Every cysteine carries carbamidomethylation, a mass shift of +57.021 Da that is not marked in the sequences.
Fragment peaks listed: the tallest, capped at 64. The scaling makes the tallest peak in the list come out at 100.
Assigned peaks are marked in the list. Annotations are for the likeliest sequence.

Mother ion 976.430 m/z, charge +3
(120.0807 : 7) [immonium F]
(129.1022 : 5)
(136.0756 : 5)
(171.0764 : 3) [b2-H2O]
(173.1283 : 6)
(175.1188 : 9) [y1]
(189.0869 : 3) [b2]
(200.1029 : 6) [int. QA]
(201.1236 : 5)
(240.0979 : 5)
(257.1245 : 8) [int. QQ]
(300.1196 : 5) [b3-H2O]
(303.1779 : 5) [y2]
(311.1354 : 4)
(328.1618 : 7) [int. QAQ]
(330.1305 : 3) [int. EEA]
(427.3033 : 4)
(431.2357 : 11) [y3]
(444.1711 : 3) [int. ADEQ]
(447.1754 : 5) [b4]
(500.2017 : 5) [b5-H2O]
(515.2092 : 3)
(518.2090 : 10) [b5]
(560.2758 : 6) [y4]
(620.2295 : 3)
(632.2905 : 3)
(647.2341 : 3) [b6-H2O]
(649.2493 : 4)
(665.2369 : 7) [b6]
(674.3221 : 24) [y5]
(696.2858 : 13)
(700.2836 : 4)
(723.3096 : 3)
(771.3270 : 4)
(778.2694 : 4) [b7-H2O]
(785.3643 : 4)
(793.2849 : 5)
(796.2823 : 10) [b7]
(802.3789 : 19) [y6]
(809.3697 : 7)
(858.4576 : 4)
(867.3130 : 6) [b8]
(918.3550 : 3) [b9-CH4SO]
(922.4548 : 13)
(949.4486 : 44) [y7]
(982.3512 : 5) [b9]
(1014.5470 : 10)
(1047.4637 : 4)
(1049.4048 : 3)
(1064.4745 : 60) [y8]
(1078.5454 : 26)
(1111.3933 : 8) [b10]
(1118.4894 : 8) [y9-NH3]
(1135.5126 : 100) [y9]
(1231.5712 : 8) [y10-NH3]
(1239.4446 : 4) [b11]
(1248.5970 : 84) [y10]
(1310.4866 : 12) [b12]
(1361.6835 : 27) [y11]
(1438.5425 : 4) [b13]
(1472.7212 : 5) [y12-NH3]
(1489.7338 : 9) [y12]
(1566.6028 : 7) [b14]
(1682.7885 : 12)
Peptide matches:
1) STEEAM[+15.9949]MADEQAQQIIADFQNEQQR: moderate, 80%
2) STEEAMM[+15.9949]ADEQAQQIIADFQNEQQR: very low, 20%
Observed mass: 2926.268 Da

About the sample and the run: Proteolysis was carried out with trypsin. Instrument for these spectra: Orbitrap Exploris 480.